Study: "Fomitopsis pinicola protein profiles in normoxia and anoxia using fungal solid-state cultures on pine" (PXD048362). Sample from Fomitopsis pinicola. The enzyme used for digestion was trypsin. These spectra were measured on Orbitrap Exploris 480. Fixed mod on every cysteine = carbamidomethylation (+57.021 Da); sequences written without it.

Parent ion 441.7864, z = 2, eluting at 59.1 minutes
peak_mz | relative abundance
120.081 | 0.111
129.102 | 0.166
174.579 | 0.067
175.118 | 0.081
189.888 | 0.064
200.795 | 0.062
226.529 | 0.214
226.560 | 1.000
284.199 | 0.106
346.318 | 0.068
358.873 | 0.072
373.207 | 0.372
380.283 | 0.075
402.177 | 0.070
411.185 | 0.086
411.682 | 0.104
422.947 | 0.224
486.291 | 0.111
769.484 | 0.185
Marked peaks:
129.102 y1-H2O
284.199 b3
373.207 y3
486.291 y4
769.484 y7
What it could be:
  LGLLLPEK, very high, 98%
Elemental formula: C42H75N9O11
Monoisotopic mass: 881.5586 Da
Error: -0.4 ppm
Share of listed intensity explained: 29%
Bonds covered: 4 of 7
From protein: BPL/LPL catalytic domain-containing protein (FOMPIDRAFT_1122273, S8EB72)
Location: 246-253
Precursor neutral mass: 881.558 Da